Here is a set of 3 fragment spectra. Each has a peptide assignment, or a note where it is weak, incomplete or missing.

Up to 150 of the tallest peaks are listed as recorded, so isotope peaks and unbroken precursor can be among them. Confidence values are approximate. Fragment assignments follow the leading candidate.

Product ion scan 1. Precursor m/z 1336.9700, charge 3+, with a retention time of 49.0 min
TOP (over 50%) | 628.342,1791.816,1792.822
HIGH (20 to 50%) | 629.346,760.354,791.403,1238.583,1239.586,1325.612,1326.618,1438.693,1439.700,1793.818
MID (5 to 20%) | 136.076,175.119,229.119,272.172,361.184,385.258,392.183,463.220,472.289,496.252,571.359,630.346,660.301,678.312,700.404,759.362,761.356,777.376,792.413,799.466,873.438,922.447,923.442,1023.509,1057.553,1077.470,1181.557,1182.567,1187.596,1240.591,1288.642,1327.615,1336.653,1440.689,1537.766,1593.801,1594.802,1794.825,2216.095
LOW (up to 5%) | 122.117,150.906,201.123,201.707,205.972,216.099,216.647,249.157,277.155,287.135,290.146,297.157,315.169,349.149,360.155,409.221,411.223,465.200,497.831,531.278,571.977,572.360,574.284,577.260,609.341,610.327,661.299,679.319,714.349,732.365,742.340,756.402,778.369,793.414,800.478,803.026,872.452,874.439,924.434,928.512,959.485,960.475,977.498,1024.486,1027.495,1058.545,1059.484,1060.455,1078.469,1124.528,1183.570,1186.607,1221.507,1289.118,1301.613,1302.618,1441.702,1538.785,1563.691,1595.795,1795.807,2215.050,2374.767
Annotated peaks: 175.119 y1, 290.146 y2, 361.184 y3, 628.342 y6, 791.403 y7, 922.447 y8, 1124.528 y10, 1181.557 y11, 1238.583 y12, 1325.612 y13, 1438.693 y14, 1537.766 y15, 610.327 y6-H2O, 201.123 int(SI), 216.099 int(GGT), 229.119 int(DI), 277.155 int(LY), 297.157 int(NSI-H2O), 315.169 int(NSI), 349.149 int(YAN), 392.183 int(DLY), 463.220 int(DLYA), 136.076 Y immonium, 629.346 y6 13C, 630.346 y6 13C2, 792.413 y7 13C, 793.414 y7 13C2, 1182.567 y11 13C, 1183.570 y11 13C2, 1239.586 y12 13C, 1240.591 y12 13C2, 1326.618 y13 13C, 1327.615 y13 13C2, 1439.700 y14 13C
Interpretation: [Carbamyl]-TYNSIMKC[Carbamidomethyl]DIDIRKDLYANNVLSGGTTMYPGIADR (90%)
Elemental formula: C171H274N48O57S3
Residues the ladder does not order: T1-N20, P30-I32

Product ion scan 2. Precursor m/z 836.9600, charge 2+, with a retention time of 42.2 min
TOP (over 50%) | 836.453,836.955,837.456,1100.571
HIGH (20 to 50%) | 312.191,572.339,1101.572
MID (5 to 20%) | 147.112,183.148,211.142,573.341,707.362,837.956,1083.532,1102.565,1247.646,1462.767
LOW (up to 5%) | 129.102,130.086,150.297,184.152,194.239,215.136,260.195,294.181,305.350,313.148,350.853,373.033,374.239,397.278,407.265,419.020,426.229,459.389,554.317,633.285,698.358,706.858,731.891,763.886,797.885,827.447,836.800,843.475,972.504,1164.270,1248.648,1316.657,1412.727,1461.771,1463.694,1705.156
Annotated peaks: 147.112 y1, 260.195 y2, 1462.767 y12, 731.891 y12²⁺, 211.142 b2, 312.191 b3, 572.339 b5, 707.362 b12²⁺, 129.102 y1-H2O, 130.086 y1-NH3, 294.181 b3-H2O, 407.265 b4-H2O, 1083.532 b9-H2O, 698.358 b12-H2O²⁺, 183.148 a2, 836.955 precursor²⁺, 215.136 int(IT), 184.152 a2 13C, 573.341 b5 13C, 837.456 precursor²⁺ 13C, 837.956 precursor²⁺ 13C2
Interpretation: PITIFQ[Deamidated]ERDPSKIK (50%); or PITIFQERDPSKIK picked at isotope +1 (40%)

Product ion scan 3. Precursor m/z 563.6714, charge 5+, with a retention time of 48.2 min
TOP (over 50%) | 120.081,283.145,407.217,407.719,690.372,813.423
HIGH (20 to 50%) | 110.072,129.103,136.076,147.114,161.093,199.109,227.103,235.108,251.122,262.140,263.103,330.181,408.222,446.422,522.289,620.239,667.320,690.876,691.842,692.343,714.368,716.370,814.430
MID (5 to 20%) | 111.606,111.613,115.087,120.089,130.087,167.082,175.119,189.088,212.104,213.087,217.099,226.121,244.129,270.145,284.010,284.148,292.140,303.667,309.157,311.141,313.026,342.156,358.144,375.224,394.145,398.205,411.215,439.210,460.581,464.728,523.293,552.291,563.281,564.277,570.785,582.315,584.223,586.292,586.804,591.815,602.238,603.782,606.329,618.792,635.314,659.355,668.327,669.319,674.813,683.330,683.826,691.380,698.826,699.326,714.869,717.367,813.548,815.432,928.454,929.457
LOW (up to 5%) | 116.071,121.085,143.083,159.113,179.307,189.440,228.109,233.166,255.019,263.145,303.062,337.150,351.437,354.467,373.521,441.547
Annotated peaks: 147.114 y1, 262.140 y2, 375.224 y3, 522.289 y4, 659.355 y5, 330.181 y5²⁺, 716.370 y6, 813.423 y7, 407.217 y7²⁺, 928.454 y8, 464.728 y8²⁺, 603.782 y10²⁺, 683.330 y17³⁺, 189.088 b2, 586.292 b10²⁺, 691.842 b12²⁺, 129.103 y1-H2O, 130.087 y1-NH3, 244.129 y2-H2O, 398.205 y7-H2O²⁺, 270.145 b3-H2O, 635.314 b6-NH3, 161.093 a2, 199.109 int(PE-CO), 212.104 int(PN), 213.087 int(DP), 227.103 int(PE), 235.108 int(FD-CO), 263.103 int(FD), 292.140 int(PGH), 309.157 int(PNP), 342.156 int(GHF), 358.144 int(PEM), 394.145 int(MFD), 439.210 int(PGHF), 552.291 int(PGHFL), 620.239 int(PEMFD), 667.320 int(PGHFLD), 110.072 H immonium, 120.081 F immonium, 121.085 F immonium 13C, 228.109 int(PE) 13C, 263.145 y2 13C, 407.719 y7²⁺ 13C, 408.222 y7²⁺ 13C2, 523.293 y4 13C, 668.327 int(PGHFLD) 13C, 692.343 b12²⁺ 13C, 814.430 y7 13C, 815.432 y7 13C2, 929.457 y8 13C
Interpretation: TSVLHNDKEFPNPEMFDPGHFLDK (99%)
Elemental formula: C127H184N32O39S
Residues the ladder does not order: T1-S2, V3-D7, K8-F10, P11-N12, P13-E14, M15-F16

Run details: The analysed material came from Homo sapiens. Fragmentation by HCD.